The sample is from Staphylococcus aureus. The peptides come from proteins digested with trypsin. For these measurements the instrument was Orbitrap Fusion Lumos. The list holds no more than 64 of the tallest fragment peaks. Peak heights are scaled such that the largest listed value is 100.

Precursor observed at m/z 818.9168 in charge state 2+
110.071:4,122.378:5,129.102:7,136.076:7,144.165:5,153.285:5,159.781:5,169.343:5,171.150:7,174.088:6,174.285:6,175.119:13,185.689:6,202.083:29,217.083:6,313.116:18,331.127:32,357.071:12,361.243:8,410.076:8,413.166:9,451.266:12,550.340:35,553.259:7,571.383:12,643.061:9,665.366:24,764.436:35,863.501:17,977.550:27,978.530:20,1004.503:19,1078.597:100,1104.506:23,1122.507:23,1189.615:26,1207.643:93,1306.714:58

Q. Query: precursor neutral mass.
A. Evaluating 2 × (m/z − 1.00728) gives 1635.819 Da.

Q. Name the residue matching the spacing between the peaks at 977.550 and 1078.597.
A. The distance between the peaks is 101.047, which fits the residue mass of threonine (T), 101.048.

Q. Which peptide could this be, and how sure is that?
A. NSEVETNVVDVYIR, probability 0.99

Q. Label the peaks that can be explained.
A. 136.076 -> immonium Y | 174.088 -> a2+ | 175.119 -> y1+ | 202.083 -> b2+ | 217.083 -> internal SE | 313.116 -> b3-H2O+ | 331.127 -> b3+ | 413.166 -> b4-NH3+ | 451.266 -> y3+ | 550.340 -> y4+ | 665.366 -> y5+ | 764.436 -> y6+ | 863.501 -> y7+ | 977.550 -> y8+ | 1078.597 -> y9+ | 1189.615 -> y10-H2O+ | 1207.643 -> y10+ | 1306.714 -> y11+